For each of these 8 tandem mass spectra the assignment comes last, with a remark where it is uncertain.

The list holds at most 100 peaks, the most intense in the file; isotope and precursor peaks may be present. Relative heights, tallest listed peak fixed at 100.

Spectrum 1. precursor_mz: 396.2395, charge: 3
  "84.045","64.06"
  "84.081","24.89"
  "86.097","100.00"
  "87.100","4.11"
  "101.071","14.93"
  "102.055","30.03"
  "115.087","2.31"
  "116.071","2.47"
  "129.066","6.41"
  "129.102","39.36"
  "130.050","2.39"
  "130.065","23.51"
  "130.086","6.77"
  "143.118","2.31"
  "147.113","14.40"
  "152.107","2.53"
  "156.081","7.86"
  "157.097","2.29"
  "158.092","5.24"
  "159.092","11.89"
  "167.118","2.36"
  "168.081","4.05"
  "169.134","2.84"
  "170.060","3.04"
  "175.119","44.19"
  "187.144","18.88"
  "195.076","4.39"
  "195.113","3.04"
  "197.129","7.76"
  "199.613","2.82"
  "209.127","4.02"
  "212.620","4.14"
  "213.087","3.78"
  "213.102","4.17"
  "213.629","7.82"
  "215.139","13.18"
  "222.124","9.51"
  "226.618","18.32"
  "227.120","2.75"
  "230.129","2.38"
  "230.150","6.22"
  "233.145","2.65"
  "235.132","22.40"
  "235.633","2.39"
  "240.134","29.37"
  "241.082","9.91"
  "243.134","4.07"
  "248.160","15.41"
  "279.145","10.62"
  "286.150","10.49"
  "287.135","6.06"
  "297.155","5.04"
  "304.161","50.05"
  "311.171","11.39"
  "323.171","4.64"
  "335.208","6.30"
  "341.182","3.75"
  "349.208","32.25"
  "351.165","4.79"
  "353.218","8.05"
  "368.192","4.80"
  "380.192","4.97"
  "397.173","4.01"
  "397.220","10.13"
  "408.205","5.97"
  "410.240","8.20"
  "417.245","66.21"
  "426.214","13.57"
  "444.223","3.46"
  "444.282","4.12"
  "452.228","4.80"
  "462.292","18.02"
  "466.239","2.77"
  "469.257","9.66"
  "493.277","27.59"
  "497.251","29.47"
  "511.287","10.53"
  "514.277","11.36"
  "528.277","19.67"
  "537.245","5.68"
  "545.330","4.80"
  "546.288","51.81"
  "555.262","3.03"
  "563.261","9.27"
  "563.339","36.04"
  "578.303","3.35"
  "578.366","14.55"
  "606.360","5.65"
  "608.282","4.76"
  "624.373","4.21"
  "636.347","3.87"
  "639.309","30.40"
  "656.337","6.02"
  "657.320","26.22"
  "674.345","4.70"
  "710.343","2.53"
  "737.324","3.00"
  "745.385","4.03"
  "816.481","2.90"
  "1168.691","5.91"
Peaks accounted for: nothing assigned
Sequence: none found

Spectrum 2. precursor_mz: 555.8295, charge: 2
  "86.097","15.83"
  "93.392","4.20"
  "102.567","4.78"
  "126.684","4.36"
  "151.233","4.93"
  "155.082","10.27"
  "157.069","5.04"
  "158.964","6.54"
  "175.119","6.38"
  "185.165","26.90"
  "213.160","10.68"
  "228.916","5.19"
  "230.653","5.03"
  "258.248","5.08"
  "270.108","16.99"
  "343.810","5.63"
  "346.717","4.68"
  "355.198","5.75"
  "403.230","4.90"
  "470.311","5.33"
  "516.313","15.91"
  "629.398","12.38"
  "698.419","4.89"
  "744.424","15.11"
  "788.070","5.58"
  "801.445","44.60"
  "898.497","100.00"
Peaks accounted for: nothing assigned
Sequence: none found

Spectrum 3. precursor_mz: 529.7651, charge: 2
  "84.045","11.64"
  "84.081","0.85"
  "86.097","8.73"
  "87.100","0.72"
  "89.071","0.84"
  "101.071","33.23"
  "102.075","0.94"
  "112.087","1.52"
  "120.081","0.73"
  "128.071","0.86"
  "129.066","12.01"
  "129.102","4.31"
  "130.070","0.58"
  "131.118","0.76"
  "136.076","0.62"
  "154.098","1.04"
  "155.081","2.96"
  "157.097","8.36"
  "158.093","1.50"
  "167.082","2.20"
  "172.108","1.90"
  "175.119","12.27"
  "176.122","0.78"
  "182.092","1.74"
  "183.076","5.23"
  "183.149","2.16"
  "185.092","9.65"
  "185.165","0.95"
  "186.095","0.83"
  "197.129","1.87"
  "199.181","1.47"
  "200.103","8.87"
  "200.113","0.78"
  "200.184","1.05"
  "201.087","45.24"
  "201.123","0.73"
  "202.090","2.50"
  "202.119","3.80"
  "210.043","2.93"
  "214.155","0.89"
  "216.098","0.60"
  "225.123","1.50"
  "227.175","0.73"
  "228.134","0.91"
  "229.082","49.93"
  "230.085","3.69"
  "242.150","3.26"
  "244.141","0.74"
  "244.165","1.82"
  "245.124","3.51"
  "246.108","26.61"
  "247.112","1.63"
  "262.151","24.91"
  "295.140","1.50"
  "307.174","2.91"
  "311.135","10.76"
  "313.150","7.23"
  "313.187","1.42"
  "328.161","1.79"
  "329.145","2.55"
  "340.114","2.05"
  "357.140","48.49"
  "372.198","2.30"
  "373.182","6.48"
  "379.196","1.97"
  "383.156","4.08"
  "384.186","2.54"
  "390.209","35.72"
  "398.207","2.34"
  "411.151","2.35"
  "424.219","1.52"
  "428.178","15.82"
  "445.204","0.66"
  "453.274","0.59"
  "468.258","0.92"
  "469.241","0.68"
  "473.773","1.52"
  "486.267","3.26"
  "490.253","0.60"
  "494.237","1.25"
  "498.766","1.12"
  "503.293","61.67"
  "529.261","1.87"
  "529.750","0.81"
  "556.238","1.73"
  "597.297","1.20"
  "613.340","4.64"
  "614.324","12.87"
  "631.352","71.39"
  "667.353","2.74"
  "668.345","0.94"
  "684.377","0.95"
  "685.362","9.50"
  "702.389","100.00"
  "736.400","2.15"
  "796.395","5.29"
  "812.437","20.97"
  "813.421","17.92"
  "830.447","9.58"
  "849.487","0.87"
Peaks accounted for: nothing assigned
Sequence: no peptide assigned

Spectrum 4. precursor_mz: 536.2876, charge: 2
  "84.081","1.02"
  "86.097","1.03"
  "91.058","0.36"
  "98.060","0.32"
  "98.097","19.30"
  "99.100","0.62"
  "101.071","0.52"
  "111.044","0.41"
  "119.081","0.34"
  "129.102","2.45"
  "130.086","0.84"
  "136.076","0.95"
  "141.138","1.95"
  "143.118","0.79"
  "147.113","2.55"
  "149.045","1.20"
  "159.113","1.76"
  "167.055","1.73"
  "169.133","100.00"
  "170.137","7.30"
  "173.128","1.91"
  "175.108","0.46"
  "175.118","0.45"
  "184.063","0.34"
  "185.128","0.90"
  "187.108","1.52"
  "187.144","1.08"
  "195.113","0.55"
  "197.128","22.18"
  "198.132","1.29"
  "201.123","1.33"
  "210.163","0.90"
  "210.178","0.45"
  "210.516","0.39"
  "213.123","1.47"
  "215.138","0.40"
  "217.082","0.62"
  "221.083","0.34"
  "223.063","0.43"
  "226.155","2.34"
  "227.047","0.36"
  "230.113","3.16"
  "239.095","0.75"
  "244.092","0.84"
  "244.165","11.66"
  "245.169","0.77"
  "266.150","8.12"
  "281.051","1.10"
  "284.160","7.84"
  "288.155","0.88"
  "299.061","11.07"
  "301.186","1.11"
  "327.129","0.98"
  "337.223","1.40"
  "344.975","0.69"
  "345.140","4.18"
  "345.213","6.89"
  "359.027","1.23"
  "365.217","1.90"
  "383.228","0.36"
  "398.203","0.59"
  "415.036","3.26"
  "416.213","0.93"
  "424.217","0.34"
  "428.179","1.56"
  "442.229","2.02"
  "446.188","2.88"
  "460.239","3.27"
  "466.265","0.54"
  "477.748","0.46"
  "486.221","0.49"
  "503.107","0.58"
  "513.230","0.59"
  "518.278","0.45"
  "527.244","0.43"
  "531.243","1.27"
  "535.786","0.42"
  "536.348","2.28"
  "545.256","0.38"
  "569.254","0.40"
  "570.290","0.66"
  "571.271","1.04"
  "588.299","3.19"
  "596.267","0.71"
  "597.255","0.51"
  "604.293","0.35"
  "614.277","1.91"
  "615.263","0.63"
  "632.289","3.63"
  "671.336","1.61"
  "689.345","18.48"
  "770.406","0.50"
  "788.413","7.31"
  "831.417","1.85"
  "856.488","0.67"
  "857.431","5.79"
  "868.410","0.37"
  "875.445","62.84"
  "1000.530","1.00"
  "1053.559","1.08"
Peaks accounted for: nothing assigned
Sequence: unassigned

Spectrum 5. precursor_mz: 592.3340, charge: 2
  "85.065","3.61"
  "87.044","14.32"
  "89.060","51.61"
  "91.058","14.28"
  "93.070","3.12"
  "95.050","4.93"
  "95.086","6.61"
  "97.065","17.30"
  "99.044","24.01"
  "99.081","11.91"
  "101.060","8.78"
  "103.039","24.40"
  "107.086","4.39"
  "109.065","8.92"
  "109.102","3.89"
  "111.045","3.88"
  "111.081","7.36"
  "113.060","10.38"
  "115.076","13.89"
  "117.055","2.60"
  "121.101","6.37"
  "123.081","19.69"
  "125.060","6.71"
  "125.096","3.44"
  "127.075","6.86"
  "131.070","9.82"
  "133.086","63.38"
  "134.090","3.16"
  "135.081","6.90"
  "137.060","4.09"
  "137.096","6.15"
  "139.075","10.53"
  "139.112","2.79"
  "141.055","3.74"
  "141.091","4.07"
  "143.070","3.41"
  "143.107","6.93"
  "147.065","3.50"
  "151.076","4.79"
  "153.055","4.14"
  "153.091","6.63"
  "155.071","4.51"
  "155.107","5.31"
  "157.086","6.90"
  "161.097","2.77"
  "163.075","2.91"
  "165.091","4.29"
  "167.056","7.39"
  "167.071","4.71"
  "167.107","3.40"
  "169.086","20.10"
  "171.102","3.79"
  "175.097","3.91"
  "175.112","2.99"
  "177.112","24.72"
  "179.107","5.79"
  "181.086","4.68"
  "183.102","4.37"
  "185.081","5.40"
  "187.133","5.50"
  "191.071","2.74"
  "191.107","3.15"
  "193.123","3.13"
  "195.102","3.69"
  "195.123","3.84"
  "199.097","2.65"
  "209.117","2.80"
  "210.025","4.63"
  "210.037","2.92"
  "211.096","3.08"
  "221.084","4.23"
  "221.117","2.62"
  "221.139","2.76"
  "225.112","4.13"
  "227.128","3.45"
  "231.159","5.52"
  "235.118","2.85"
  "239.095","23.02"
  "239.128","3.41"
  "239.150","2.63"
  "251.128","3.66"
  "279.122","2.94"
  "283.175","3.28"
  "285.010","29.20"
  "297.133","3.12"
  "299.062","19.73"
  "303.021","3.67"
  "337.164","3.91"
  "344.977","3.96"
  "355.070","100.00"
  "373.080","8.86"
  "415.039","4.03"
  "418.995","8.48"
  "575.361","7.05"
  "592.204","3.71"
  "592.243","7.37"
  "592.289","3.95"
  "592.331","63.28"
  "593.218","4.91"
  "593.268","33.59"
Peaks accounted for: nothing assigned
Sequence: no confident match

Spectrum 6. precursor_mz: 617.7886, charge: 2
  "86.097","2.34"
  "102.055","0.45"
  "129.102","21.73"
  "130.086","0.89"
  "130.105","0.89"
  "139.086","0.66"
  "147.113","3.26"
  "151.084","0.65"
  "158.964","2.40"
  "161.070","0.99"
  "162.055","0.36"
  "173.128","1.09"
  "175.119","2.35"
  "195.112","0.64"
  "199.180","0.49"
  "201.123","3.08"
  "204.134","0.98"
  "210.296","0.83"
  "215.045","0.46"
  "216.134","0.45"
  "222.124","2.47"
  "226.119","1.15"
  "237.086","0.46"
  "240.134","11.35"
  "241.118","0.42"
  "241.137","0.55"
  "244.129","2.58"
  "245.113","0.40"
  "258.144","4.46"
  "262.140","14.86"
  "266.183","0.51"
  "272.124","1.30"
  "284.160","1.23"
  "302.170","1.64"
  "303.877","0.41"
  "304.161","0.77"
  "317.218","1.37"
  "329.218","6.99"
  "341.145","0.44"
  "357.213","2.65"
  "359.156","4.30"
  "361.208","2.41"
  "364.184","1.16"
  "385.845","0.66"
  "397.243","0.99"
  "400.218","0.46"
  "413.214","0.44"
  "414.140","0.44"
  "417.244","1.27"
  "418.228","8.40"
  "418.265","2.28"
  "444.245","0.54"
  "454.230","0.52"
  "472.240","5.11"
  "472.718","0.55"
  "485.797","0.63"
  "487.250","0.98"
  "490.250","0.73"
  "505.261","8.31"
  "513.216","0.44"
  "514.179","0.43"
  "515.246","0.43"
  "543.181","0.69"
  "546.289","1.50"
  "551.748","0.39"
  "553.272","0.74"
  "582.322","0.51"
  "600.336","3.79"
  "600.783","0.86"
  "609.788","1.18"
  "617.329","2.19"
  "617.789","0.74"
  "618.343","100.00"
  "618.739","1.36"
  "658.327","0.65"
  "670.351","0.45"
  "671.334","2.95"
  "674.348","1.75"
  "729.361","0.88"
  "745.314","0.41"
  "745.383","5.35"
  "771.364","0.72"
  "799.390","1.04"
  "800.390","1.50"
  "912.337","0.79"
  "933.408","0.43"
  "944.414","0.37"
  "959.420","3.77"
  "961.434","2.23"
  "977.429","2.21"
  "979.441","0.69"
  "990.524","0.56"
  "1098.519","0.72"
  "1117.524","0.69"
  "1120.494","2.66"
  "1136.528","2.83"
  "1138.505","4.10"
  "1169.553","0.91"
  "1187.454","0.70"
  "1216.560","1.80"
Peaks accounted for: nothing assigned
Sequence: no confident match

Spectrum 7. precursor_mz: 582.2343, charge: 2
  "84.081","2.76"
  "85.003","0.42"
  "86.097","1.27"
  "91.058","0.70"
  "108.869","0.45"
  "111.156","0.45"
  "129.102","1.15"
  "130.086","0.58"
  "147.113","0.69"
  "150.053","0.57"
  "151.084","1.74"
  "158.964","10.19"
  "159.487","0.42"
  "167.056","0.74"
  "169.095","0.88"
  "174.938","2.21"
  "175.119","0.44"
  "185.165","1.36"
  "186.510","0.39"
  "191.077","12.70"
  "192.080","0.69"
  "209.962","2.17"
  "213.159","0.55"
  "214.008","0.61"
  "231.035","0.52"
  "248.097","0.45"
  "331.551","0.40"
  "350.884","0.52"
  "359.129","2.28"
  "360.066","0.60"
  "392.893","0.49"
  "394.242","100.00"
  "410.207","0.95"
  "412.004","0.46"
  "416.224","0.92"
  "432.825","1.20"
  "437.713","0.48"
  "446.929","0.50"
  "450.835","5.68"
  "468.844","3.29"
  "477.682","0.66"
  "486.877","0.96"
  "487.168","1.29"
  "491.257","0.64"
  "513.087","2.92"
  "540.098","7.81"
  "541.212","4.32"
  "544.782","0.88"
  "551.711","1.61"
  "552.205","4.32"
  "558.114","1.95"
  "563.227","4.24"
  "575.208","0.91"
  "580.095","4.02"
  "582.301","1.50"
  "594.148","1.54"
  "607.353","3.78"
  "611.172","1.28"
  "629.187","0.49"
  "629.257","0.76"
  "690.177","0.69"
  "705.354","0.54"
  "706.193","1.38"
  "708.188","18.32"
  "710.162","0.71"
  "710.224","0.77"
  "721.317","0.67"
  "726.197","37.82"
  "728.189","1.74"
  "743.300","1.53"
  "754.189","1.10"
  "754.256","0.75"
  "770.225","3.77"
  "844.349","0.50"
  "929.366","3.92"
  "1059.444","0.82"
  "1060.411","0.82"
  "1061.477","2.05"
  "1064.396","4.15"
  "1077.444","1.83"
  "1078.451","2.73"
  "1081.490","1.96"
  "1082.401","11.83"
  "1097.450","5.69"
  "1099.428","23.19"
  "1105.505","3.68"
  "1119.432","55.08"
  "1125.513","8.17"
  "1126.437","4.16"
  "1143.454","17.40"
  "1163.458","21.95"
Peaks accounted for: nothing assigned
Sequence: unidentified

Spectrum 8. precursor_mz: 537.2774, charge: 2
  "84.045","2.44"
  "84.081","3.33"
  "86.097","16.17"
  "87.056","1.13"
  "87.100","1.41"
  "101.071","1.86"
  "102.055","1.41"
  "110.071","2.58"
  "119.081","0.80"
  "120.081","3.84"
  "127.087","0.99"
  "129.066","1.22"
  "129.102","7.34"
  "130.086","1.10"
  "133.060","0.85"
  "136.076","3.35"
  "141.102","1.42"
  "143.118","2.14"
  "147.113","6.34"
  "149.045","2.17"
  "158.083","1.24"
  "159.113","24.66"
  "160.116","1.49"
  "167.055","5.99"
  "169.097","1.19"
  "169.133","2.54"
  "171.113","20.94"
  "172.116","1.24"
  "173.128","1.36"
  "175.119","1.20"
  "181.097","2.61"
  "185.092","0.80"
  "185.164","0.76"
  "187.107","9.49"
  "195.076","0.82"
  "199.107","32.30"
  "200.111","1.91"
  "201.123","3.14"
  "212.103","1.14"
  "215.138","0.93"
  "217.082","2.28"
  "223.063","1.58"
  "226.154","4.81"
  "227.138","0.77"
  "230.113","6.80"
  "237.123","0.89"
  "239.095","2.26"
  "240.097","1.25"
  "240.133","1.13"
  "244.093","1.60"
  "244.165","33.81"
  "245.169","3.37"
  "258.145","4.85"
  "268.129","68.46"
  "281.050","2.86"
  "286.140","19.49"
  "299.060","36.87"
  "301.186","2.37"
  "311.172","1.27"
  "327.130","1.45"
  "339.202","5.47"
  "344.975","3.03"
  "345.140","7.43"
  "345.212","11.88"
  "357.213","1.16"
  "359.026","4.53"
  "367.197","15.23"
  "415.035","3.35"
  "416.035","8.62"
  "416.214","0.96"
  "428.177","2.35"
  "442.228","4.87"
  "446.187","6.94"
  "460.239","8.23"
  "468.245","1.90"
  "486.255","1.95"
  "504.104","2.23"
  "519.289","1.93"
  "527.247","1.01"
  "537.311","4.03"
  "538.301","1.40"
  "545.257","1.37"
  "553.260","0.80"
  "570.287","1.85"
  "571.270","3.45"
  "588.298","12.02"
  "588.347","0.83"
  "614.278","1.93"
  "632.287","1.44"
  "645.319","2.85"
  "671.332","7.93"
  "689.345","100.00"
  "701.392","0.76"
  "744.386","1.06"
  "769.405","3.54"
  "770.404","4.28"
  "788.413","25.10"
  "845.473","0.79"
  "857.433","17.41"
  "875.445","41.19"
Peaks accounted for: nothing assigned
Sequence: no reliable match

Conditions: Sample organism: Nitrososphaera viennensis EN76. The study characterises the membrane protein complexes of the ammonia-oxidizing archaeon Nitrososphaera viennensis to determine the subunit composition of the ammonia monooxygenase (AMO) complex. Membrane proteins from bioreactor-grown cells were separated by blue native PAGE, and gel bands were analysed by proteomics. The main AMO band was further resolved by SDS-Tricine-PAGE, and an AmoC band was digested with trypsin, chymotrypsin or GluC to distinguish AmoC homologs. The sample was digested using trypsin. The data come from Q Exactive HF. The software merged each recognised isotope cluster into one peak at charge 1.